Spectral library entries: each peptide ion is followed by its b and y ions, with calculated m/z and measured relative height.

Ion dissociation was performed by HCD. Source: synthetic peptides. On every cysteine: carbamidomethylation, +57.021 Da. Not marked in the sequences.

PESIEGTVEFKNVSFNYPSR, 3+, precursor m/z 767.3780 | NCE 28
175.12 6 [y1]
227.10 79 [b2]
314.13 44 [b3]
359.20 31 [y3]
427.22 15 [b4]
522.27 14 [y4]
556.26 16 [b5]
606.31 12 [y10^2]
636.31 20 [y5]
666.33 8 [b12^2]
679.85 17 [y11^2]
714.33 7 [b7]
715.86 8 [b13^2]
744.37 6 [y12^2]
759.38 10 [b14^2]
783.38 24 [y6]
793.90 9 [y13^2]
813.40 3 [b8]
844.43 9 [y14^2]
870.41 88 [y7]
872.94 47 [y15^2]
937.46 60 [y16^2]
942.44 16 [b9]
969.48 33 [y8]
971.47 8 [b17^2]
994.00 19 [y17^2]
1037.52 100 [y18^2]
1083.52 60 [y9]
1089.51 8 [b10]
1102.04 29 [y19^2]
1211.62 14 [y10]
1358.69 11 [y11]
1487.73 8 [y12]

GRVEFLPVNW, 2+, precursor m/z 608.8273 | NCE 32
205.10 28 [y1]
214.13 1 [b2]
319.14 39 [y2]
351.70 4 [b6^2]
400.23 11 [b7^2]
418.21 1 [y3]
442.24 9 [b4]
506.78 1 [b9^2]
515.26 16 [y4]
589.31 21 [b5]
702.39 100 [b6]
799.45 5 [b7]
898.51 56 [b8]
1012.56 43 [b9]

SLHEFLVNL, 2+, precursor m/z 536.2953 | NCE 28
132.10 19 [y1]
201.12 3 [b2]
246.14 50 [y2]
307.65 1 [b5^2]
338.18 9 [b3]
345.21 3 [y3]
364.19 4 [b6^2]
413.73 3 [b7^2]
458.30 1 [y4]
467.22 20 [b4]
470.75 2 [b8^2]
614.29 42 [b5]
727.38 100 [b6]
826.45 51 [b7]
940.49 16 [b8]

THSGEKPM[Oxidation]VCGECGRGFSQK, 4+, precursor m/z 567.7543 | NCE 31
147.11 16 [y1]
239.11 58 [b2]
326.15 5 [b3]
470.23 11 [y8^2]
492.23 4 [b9^2]
534.75 4 [y9^2]
543.57 6 [y14^3]
563.26 43 [y10^2]
586.27 2 [y15^3]
629.28 3 [y16^3]
636.27 7 [b17^3]
640.30 3 [b6]
643.27 10 [y11^2]
648.29 15 [y17^3]
665.28 11 [b12^2]
665.28 11 [b18^3]
677.30 100 [y18^3]
692.81 4 [y12^2]
707.97 6 [b19^3]
766.33 5 [y13^2]
814.85 20 [y14^2]
943.42 4 [y16^2]